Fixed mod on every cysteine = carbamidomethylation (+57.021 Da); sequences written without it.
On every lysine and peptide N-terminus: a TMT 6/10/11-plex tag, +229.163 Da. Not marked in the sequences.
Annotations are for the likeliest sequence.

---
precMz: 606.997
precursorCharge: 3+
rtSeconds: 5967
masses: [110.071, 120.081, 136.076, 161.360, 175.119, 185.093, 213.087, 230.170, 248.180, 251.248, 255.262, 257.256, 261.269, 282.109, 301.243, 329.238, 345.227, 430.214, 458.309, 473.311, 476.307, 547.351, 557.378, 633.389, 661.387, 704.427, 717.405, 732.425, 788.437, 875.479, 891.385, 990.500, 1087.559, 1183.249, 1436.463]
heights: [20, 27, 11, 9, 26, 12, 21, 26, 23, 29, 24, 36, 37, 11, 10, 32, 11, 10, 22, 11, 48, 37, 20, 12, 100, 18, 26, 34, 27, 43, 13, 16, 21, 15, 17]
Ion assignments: y1 = 175.119, y3 = 345.227, y4 = 458.309, y5 = 557.378, y6 = 717.405, y7 = 788.437, y8 = 875.479, y9 = 990.500, y10 = 1087.559, b1 = 329.238, b2 = 476.307, b3 = 547.351, b4 = 661.387, b5 = 732.425, a1 = 301.243, a4 = 633.389, a5 = 704.427, int(PD-CO) = 185.093, int(PD) = 213.087, int(CVIG) = 430.214, imm. F = 120.081, tag ion = 230.170
Candidate sequences:
1. VFANAPDSACVIGLR - 0.99
Modifications: only the fixed ones
Elemental formula: C77[13C]4H132N21[15N]O23S
Matched intensity: 70%
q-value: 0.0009
Taxon: Mus musculus
Order not shown by the fragments: G13-L14

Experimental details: The sample under study is from Mus musculus. Sample conditions: material: small intestinal organoids. Proteins were proteolysed with trypsin. Instrument of acquisition: Orbitrap Exploris 480.